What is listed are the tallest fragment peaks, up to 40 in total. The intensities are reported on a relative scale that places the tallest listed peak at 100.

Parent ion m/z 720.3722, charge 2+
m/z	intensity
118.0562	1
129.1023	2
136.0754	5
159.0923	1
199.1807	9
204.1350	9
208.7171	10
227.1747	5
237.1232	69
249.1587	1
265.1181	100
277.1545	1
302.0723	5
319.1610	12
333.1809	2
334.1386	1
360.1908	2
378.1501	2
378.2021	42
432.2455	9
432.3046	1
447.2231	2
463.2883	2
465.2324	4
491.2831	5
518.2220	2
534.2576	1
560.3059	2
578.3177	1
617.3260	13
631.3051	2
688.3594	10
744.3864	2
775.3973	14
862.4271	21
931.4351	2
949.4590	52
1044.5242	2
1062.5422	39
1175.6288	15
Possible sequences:
  TYISLESLDDKR | 90%
Modified residues: none; Mass error: -0.4 ppm; Cleavages seen: 4 of 11; Source protein: Nickase (BSQ50_11940, A0A3S6R3G1); Protein's organism: Liquorilactobacillus nagelii; Observed mass: 1438.730 Da; Stretches of unproven order: T1-Y2, E6-R12
Fragment ions:
mz,ion
265.1181,b(2)
237.1232,a(2)
378.2021,b(3)
1062.5422,y(9)
862.4271,y(7)
1175.6288,y(10)
136.0754,imm(Y)
465.2324,b(4)
560.3059,b(5)-H2O
447.2231,b(4)-H2O
360.1908,b(3)-H2O
1044.5242,y(9)-H2O
578.3177,b(5)
277.1545,YI internal
249.1587,YI-CO internal

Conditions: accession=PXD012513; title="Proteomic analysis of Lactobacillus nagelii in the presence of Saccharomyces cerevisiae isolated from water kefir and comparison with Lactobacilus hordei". Sample details: organism: Liquorilactobacillus hordei; strain: TMW 1.1822; material: whole culture cells; treatment: none (single culture); time: 10 hour; medium: water kefir medium. Protein digestion was performed with trypsin. The mass spectrometer used was Q Exactive HF, with HCD as the fragmentation method.